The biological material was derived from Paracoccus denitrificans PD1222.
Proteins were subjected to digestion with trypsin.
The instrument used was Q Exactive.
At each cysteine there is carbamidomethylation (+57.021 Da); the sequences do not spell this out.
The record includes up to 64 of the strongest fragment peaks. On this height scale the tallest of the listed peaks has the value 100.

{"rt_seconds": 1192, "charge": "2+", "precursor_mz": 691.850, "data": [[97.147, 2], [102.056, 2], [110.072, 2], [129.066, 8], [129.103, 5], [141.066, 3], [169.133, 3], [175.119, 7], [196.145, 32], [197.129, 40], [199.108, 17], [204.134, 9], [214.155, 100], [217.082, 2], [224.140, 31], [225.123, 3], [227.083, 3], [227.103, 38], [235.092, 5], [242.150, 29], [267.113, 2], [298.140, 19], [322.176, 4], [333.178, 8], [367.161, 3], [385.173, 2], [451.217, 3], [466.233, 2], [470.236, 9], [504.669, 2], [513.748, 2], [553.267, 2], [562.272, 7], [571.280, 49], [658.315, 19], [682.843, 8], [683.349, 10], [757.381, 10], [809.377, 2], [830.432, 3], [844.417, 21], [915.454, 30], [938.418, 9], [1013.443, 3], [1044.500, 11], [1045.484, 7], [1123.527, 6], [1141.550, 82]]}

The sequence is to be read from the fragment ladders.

The precursor, m/z 691.850 with charge state 2+, has neutral mass 1381.685 Da.

y ladder from the C-terminus, baseline water + proton = 19.018:
y2 204.134: +185.116 = a gap that could be G + K
y3 333.178: +129.044 = E
y4 470.236: +137.058 = H
y5 571.280: +101.044 = T
y6 658.315: +87.035 = S
y7 757.381: +99.066 = V
y8 844.417: +87.036 = S
y9 915.454: +71.037 = A
y10 1044.500: +129.046 = E
y11 1141.550: +97.050 = P
Gap between the last y ion and the whole peptide (MH+): 241.14 = a gap that could be L/I + Q

The steps fix [gap 241.14]PEASVSTHE[gap 185.116], where a mass stands for residues that they leave open.

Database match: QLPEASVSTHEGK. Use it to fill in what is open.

QL weighs 241.143, for the gap of 241.14.
GK weighs 185.116, for the gap of 185.116.
Whole peptide: calculated 1381.684 Da, measured 1381.685.

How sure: very strong
Fragment ions: 204.134 (y2); 333.178 (y3); 470.236 (y4); 571.280 (y5); 658.315 (y6); 757.381 (y7); 844.417 (y8); 915.454 (y9); 1044.500 (y10); 1141.550 (y11); 242.150 (b2); 129.103 (y1-H2O); 513.748 (y10-H2O(2+)); 562.272 (y11-H2O(2+)); 224.140 (b2-H2O); 225.123 (b2-NH3); 322.176 (b3-NH3); 451.217 (b4-NH3); 214.155 (a2); 682.843 (p-H2O(2+)); 199.108 (PE-CO internal); 227.103 (PE internal); 298.140 (PEA internal); 385.173 (PEAS internal); 102.056 (imm(E)); 110.072 (imm(H)); 683.349 (p-H2O(2+) M+1)